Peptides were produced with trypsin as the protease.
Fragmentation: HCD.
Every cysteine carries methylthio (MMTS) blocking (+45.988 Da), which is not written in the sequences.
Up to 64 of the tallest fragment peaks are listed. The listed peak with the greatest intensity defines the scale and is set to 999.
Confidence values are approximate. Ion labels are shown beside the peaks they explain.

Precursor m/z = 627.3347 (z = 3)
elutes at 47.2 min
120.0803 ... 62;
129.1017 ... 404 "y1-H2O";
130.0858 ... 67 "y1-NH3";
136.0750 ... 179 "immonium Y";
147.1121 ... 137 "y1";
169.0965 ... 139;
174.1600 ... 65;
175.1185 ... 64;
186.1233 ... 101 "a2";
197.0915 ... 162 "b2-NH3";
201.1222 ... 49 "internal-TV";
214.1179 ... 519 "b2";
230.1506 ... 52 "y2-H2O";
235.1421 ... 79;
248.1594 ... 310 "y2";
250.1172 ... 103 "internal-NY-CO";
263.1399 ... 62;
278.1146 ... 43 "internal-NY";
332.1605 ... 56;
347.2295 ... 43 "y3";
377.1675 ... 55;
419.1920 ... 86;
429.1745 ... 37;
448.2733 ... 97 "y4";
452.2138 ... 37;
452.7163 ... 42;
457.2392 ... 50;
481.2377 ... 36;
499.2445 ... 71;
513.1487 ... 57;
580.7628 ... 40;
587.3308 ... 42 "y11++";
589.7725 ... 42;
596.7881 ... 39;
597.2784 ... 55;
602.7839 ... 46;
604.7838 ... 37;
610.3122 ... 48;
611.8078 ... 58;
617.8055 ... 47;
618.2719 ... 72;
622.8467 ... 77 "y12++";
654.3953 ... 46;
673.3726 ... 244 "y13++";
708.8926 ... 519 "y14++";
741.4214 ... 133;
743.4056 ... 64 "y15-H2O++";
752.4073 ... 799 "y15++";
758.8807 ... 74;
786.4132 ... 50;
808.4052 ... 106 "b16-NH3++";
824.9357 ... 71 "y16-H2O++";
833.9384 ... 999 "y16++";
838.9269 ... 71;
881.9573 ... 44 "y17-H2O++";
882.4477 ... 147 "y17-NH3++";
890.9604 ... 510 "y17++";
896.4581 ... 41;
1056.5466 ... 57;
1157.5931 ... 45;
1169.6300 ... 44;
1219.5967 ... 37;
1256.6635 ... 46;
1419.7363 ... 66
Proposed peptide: VNYSATALRAAAQDTVTK
ID confidence: 99%
Formula: C80H134N24O28
Error: +1.2 ppm
Explained intensity: 73%
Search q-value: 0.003
Stretches of unproven order: L8-D14